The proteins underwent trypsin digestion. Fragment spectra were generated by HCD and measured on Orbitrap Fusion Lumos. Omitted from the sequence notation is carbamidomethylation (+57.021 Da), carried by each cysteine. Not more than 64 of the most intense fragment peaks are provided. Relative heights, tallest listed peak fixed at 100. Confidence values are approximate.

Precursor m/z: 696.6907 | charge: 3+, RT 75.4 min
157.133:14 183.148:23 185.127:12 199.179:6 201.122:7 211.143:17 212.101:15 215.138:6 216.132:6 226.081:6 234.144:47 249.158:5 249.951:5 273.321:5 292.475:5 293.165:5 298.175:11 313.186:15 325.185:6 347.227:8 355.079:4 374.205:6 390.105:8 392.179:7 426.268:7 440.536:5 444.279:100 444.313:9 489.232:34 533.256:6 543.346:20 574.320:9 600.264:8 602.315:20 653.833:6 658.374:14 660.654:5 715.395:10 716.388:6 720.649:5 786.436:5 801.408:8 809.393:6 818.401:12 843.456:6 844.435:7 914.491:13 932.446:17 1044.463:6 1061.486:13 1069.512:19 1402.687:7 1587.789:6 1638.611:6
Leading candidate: ALQPIYDLLENCDVPISK 0.99
PTMs: only the fixed ones | Molecular formula: C93H150N22O30S | Error: -5.1 ppm | Backbone bonds with an ion: 13 of 17 | Observed mass: 2087.050 Da
Peak identities:
y2 234.144
y3 347.227
y4 444.279
y5 543.346
y6 658.374
y7 818.401
y8 932.446
y9 1061.486
y12 1402.687
b2 185.127
b3 313.186
b7 801.408
b8 914.491
y2-H2O 216.132
y4-H2O 426.268
y9-NH3 1044.463
a2 157.133
PI-CO internal 183.148
IS internal 201.122
PI internal 211.143
PIS internal 298.175
PIY internal 374.205
NCD internal 390.105
IYD internal 392.179
PIYD internal 489.232
PIYDL internal 602.315
PIYDLL internal 715.395